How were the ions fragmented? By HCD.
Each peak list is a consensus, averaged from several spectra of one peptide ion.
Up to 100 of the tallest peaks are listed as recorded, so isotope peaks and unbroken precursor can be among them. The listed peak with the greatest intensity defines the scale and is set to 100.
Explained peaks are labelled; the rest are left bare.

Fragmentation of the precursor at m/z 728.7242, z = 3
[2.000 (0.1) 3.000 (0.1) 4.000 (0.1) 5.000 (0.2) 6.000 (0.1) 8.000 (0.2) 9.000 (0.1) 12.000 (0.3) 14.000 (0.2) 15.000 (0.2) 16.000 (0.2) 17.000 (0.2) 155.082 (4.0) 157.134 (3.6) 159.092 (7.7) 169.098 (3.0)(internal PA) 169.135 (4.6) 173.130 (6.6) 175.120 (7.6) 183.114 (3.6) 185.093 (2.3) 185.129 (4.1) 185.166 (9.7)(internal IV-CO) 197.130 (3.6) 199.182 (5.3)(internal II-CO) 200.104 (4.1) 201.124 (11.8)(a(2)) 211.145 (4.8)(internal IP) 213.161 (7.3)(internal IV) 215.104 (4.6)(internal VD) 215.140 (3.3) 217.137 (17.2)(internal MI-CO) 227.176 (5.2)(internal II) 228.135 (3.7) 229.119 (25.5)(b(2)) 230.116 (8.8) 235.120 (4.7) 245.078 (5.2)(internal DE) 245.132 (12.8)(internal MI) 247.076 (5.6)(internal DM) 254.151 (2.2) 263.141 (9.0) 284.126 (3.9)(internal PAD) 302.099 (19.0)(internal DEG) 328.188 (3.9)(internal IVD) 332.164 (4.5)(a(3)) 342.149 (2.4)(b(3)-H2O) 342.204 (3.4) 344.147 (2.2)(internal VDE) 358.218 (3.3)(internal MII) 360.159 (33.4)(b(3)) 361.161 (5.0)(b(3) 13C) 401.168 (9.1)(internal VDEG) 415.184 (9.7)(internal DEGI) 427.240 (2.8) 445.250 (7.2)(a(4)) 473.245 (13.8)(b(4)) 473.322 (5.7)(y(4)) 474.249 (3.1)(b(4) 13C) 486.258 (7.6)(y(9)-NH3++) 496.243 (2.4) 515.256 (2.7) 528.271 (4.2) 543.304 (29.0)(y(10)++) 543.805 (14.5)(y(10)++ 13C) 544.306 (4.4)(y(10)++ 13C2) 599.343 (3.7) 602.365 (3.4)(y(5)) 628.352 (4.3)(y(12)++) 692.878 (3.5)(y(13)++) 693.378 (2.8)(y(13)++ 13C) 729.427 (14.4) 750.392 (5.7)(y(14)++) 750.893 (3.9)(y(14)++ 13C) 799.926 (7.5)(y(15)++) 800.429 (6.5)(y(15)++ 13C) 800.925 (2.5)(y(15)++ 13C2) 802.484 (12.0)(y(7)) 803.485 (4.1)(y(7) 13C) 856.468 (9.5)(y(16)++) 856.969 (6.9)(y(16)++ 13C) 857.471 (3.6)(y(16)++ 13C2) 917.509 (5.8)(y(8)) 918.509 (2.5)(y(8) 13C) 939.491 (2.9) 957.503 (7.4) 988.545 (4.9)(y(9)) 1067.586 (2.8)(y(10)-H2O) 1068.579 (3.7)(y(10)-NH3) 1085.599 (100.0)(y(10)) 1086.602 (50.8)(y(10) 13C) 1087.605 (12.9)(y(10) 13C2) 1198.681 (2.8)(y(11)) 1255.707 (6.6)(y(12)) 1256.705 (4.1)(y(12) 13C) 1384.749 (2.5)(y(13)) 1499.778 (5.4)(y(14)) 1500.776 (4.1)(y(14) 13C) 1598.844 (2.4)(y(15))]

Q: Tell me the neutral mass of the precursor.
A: The expression (m/z − 1.00728) × 3 evaluates to 2183.151 Da.

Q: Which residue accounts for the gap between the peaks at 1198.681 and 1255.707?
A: Taking the difference yields 57.026, in agreement with glycine (G), residue mass 57.021.

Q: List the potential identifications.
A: IDMIIVDEGIPADSLEGLRK
Assignment confidence: 0.99

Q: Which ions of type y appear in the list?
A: y4, y5, y7, y8, y9, y10, y11, y12, y13, y14, y15 and y16.

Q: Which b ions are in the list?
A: b2, b3 and b4.

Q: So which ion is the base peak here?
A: Peak at m/z 1085.599, assigned y(10): the last 10 residues (PADSLEGLRK), charge 1+.

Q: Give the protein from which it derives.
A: Putative aga operon transcriptional repressor (agaR, P0ACK2), residues 240 to 259.